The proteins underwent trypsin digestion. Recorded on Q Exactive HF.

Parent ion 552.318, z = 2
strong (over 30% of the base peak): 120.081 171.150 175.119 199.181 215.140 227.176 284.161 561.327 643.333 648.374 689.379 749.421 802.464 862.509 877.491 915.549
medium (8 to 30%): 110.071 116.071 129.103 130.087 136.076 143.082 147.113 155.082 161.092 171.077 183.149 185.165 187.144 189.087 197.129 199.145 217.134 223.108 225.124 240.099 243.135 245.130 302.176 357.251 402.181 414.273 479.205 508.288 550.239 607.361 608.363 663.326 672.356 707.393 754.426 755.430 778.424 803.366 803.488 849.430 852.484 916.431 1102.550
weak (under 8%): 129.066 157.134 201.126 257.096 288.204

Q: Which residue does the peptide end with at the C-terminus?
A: Arginine, i.e. R.

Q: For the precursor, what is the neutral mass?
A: 1102.621 Da = 2 × (m/z − 1.00728).

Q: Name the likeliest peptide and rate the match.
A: STLIQC[Carbamidomethyl]LIR
Certainty: 99%

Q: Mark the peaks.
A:
m/z 161.092: a2
m/z 171.077: b2-H2O
m/z 175.119: y1
m/z 189.087: b2
m/z 284.161: b3-H2O
m/z 288.204: y2
m/z 302.176: b3
m/z 402.181: int IQC[Carbamidomethyl]
m/z 672.356: y5-NH3
m/z 689.379: y5
m/z 802.464: y6
m/z 915.549: y7

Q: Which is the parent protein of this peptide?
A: Ribosome biogenesis protein BMS1 homolog (BMS1, Q14692), residues 96 to 104.